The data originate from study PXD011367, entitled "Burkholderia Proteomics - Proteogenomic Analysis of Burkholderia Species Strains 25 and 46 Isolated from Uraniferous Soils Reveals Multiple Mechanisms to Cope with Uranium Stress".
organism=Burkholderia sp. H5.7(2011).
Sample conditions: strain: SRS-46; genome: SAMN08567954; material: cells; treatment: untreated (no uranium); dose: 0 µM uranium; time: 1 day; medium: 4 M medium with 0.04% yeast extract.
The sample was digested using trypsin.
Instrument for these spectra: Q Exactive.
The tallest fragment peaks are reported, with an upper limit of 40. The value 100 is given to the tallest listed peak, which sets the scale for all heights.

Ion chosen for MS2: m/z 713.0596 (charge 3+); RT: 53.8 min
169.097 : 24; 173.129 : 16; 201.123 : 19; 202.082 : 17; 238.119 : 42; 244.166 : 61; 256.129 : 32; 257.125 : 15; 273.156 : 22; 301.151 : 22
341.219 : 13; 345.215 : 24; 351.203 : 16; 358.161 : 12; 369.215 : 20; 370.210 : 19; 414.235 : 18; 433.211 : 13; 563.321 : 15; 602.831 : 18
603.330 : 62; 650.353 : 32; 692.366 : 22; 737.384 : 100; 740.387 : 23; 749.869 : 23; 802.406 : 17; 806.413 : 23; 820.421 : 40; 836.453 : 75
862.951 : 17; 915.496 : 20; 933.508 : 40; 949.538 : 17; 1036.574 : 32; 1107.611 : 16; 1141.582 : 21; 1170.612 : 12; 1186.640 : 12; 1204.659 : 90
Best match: YSLSLQQIPASIVSSAFTPK
Probability: 0.99
Alternatives: none in contention
Monoisotopic mass: 2136.1467 Da | Share of listed intensity explained: 76% | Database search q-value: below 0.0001 | Source protein: Periplasmic chaperone PpiD (VL15_22005, A0A0J5WQ31) | Residues: 159-178 | Residues whose order the peaks leave open: Y1-Q6, A16-F17, P19-K20
Annotation:
169.097 : 24 <int. PA>; 173.129 : 16 <int. SL-CO>; 201.123 : 19 <int. SL>; 202.082 : 17 <?>; 238.119 : 42 <int. PAS-H2O>; 244.166 : 61 <y2>; 256.129 : 32 <int. PAS>; 257.125 : 15 <int. QQ>; 273.156 : 22 <y5-H2O++>; 301.151 : 22 <?>
341.219 : 13 <?>; 345.215 : 24 <y3>; 351.203 : 16 <?>; 358.161 : 12 <?>; 369.215 : 20 <int. IPAS>; 370.210 : 19 <int. LQQ>; 414.235 : 18 <?>; 433.211 : 13 <b4-H2O>; 563.321 : 15 <y5>; 602.831 : 18 <y12++>
603.330 : 62 <?>; 650.353 : 32 <y6>; 692.366 : 22 <b6>; 737.384 : 100 <y7>; 740.387 : 23 <?>; 749.869 : 23 <?>; 802.406 : 17 <b7-H2O>; 806.413 : 23 <?>; 820.421 : 40 <b7>; 836.453 : 75 <y8>
862.951 : 17 <?>; 915.496 : 20 <b8-H2O>; 933.508 : 40 <b8>; 949.538 : 17 <y9>; 1036.574 : 32 <y10>; 1107.611 : 16 <y11>; 1141.582 : 21 <?>; 1170.612 : 12 <b11-H2O>; 1186.640 : 12 <y12-H2O>; 1204.659 : 90 <y12>